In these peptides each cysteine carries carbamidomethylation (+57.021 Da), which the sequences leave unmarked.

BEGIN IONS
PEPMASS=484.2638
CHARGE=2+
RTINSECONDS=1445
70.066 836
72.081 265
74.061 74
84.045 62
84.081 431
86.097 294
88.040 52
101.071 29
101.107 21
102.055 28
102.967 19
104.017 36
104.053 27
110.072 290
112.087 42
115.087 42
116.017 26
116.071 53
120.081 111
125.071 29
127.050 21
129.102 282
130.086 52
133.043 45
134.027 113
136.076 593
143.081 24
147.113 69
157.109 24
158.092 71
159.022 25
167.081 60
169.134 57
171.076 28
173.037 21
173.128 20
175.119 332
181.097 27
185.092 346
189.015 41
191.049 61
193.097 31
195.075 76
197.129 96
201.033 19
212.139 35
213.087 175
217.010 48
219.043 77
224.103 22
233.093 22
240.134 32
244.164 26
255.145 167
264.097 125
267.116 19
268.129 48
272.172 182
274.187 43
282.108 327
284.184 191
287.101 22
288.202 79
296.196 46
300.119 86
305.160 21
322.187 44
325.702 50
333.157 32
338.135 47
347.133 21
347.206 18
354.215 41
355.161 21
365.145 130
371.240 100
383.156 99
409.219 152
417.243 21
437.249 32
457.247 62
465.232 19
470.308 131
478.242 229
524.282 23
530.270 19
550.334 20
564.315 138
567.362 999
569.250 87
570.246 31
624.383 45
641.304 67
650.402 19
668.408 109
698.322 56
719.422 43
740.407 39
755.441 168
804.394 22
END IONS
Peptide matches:
* DPSTPVVPR - secure, 99%
PTMs: none | Molecular formula: C42H70N12O14 | Monoisotopic mass: 966.5134 Da | Mass error: -0.4 ppm | Intensity explained: 51% | Measured neutral mass: 966.513 Da
Peak identities:
70.07 immonium P
72.08 immonium V
74.06 immonium T
88.04 a1
112.09 immonium R-NH3
157.11 y1-H2O
158.09 y1-NH3
169.13 int. PV-CO
175.12 y1
185.09 a2
195.08 b2-H2O
197.13 int. PV
213.09 b2
255.15 y2-NH3
272.17 y2
282.11 b3-H2O
284.18 y5 2+
296.20 int. PVV
300.12 b3
325.70 y6-H2O 2+
354.22 y3-NH3
371.24 y3
383.16 b4-H2O
470.31 y4
550.33 y5-NH3
567.36 y5
650.40 y6-H2O
668.41 y6
755.44 y7

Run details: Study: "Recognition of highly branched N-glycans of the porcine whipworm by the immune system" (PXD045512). organism=Trichuris suis. Protein digestion was performed with trypsin. Note that the instrument was Q Exactive.